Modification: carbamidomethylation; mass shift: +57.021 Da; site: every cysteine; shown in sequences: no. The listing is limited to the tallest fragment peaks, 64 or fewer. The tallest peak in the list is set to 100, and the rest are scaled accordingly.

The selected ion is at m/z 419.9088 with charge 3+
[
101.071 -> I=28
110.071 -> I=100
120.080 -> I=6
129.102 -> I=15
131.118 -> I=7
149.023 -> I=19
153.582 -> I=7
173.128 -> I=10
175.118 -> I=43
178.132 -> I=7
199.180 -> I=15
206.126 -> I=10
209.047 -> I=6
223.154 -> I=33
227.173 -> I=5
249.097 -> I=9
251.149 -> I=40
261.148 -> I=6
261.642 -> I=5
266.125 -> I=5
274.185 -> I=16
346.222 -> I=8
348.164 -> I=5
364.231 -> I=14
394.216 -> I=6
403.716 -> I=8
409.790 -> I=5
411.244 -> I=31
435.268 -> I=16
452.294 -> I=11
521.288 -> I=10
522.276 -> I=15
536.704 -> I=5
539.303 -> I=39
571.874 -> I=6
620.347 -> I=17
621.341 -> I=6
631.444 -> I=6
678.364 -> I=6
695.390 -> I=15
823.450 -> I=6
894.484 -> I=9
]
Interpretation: HLIAQGVQHVR
Posterior probability: 99%
Not ruled out: none found
Molecular formula: C55H92N20O14; Monoisotopic mass: 1256.7102 Da; Precursor error: -4.5 ppm; Matched intensity: 79%; Backbone bonds with an ion: 9 of 10; Organism: Nitrospira moscoviensis; Order not shown by the fragments: H1-L2
Assigned peaks: {"101.071": "imm(Q)", "110.071": "imm(H)", "175.118": "y1", "199.180": "LI-CO internal", "206.126": "y3 2+", "223.154": "a2", "227.173": "LI internal", "251.149": "b2", "261.642": "y4-NH3 2+", "266.125": "QH internal", "274.185": "y2", "346.222": "b3-H2O", "364.231": "b3", "394.216": "y3-NH3", "403.716": "y7-NH3 2+", "411.244": "y3", "435.268": "b4", "521.288": "y4-H2O", "522.276": "y4-NH3", "539.303": "y4", "620.347": "b6", "621.341": "y5-NH3", "678.364": "y6-NH3", "695.390": "y6", "823.450": "y7", "894.484": "y8"}

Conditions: This sample is of Nitrospira moscoviensis origin. Peptides were generated by digestion with trypsin. MS/MS acquired on Q Exactive.